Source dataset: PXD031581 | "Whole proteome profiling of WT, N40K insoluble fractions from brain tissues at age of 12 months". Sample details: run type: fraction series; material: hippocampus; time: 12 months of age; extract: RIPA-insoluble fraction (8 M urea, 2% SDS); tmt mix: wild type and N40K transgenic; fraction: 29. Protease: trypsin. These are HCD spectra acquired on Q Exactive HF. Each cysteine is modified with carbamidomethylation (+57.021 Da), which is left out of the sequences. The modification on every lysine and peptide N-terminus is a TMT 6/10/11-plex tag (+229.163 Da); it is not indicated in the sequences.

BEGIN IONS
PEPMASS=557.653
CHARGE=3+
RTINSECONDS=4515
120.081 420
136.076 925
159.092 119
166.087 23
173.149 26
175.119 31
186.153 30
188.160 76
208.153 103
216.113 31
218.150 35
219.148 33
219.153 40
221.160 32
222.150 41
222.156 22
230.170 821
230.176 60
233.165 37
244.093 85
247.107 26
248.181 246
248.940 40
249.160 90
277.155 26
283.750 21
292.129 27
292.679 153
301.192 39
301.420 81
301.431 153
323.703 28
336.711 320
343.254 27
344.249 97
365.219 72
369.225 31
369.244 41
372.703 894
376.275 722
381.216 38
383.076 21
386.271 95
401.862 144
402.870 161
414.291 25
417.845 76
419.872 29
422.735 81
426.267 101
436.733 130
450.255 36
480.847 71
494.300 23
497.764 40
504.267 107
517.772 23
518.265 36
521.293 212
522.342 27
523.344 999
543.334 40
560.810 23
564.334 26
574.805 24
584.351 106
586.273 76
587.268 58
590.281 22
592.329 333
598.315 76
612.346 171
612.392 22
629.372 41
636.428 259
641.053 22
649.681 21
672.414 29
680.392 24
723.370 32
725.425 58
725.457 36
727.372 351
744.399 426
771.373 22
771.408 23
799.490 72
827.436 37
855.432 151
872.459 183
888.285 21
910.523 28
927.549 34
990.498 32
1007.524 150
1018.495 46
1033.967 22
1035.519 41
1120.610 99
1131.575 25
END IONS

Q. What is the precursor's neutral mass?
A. The neutral mass is 1669.937 Da, from (m/z − 1.00728) × 3.

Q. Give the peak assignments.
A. [(376.275, "y1"), (523.344, "y2"), (636.428, "y3"), (799.490, "y4"), (927.549, "y5"), (386.271, "b1"), (222.150, "b2^2"), (629.372, "b3"), (744.399, "b4"), (372.703, "b4^2"), (872.459, "b5"), (436.733, "b5^2"), (1035.519, "b6"), (518.265, "b6^2"), (574.805, "b7^2"), (910.523, "y5-NH3"), (426.267, "b2-NH3"), (612.346, "b3-NH3"), (727.372, "b4-NH3"), (855.432, "b5-NH3"), (1018.495, "b6-NH3"), (1131.575, "b7-NH3"), (1007.524, "a6"), (244.093, "internal DQ"), (249.160, "internal YL-CO"), (277.155, "internal YL"), (292.129, "internal QY"), (120.081, "imm(F)"), (136.076, "imm(Y)"), (159.092, "imm(W)"), (230.170, "whole tag")]

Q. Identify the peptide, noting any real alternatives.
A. RGWDQYLFK - very strong

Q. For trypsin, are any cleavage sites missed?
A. 1 (after R1).